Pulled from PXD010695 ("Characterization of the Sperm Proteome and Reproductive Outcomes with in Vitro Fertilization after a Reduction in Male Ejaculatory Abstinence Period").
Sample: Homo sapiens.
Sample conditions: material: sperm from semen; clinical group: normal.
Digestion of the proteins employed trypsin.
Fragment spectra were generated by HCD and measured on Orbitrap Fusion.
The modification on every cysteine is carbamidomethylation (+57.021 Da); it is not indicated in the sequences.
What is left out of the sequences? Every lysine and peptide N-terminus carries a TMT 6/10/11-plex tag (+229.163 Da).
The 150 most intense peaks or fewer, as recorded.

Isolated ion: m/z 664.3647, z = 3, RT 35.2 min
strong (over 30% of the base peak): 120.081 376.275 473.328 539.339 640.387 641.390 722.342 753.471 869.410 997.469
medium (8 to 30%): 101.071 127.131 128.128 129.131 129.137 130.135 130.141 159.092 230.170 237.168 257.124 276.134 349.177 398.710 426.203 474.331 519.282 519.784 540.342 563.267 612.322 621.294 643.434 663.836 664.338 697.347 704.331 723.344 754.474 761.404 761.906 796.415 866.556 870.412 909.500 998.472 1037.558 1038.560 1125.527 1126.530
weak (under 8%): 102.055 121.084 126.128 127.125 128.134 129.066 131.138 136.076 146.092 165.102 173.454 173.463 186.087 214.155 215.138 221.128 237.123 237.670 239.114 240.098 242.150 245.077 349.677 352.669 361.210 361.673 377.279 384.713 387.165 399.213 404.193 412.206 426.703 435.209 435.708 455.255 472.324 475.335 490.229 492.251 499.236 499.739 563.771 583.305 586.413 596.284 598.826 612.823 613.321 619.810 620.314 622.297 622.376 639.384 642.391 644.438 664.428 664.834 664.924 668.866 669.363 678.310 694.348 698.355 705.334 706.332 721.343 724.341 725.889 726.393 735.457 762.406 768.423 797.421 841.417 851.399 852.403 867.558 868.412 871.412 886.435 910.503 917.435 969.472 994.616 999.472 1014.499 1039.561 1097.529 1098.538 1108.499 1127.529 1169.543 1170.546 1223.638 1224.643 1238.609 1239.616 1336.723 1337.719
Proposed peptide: MMETFQQLITYK, 99%
Elemental formula: C85[13C]8H149N17[15N]2O24S2
Theoretical neutral mass: 1990.0673 Da
Mass error: +2.5 ppm
Share of listed intensity explained: 61%
Bonds covered: 11 of 11
Protein: Ubiquitin-protein ligase E3A (UBE3A, Q05086)
Position in protein: 339-350
Observed mass: 1990.072 Da
Order not shown by the fragments: none
Annotation:
y1: 376.275
y2: 539.339
y3: 640.387
y4: 753.471
y5: 866.556
y6: 994.616
b1: 361.210
b2: 492.251
b3: 621.294
b4: 722.342
b5: 869.410
b6: 997.469
b7: 1125.527
b8: 1238.609
y3-H2O: 622.376
y4-H2O: 735.457
b4-H2O: 704.331
b5-H2O: 851.399
b7-NH3: 1108.499
a4: 694.348
a5: 841.417
a6: 969.472
a7: 1097.529
int(QL-CO): 214.155
int(IT): 215.138
int(QL): 242.150
int(QQ): 257.124
int(FQ): 276.134
int(FQQ): 404.193
imm(Q): 101.071
imm(E): 102.055
imm(F): 120.081
imm(Y): 136.076
cleaved tag: 230.170
reporter ion: 126.128
reporter ion: 127.125
reporter ion: 127.131
reporter ion: 128.128
reporter ion: 128.134
reporter ion: 129.131
reporter ion: 129.137
reporter ion: 130.135
reporter ion: 130.141
reporter ion: 131.138
imm(F) 13C: 121.084
y1 13C: 377.279
y2 13C: 540.342
b3 13C: 622.297
y3 13C: 641.390
y3 13C2: 642.391
b4-H2O 13C: 705.334
b4-H2O 13C2: 706.332
b4 13C: 723.344
y4 13C: 754.474
b5-H2O 13C: 852.403
y5 13C: 867.558
b5 13C: 870.412
b5 13C2: 871.412
b6 13C: 998.472
b6 13C2: 999.472
a7 13C: 1098.538
b7 13C: 1126.530
b7 13C2: 1127.529
b8 13C: 1239.616
Probably mixed in: HTDNVIQWLNAMDEIGLPK, charge 4, m/z 663.86; its peaks: y2 473.328, b3 583.305, y3 586.413, y4 643.434, b4 697.347, b5 796.415, b6 909.500, b7 1037.558, b8 1223.638, b9 1336.723